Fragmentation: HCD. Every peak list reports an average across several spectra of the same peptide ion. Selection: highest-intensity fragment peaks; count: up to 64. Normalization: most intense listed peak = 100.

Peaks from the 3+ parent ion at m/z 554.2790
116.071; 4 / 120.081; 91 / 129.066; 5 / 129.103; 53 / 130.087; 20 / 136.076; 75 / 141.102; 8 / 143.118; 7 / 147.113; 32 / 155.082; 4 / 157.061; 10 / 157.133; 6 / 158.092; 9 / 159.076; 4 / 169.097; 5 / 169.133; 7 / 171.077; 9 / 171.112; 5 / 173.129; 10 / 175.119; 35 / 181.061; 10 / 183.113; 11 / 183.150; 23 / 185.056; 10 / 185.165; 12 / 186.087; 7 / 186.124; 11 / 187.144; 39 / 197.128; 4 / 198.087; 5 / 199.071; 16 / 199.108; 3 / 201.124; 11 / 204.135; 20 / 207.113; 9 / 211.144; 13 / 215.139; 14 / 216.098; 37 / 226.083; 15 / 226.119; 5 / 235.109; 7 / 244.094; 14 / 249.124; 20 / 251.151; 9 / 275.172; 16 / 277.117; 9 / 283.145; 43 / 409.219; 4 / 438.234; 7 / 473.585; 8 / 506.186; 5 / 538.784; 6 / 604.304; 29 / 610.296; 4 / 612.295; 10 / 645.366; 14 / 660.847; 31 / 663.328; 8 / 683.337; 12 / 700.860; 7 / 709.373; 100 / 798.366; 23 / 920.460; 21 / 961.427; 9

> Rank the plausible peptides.
NEPLMRPVNSNYAR 99%

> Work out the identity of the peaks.
175.119	y1
409.219	y3
610.296	y5
920.460	y8
538.784	y9++
604.304	y10++
660.847	y11++
709.373	y12++
244.094	b2
158.092	y1-NH3
700.860	y12-NH3++
226.083	b2-H2O
216.098	a2
136.076	Y immonium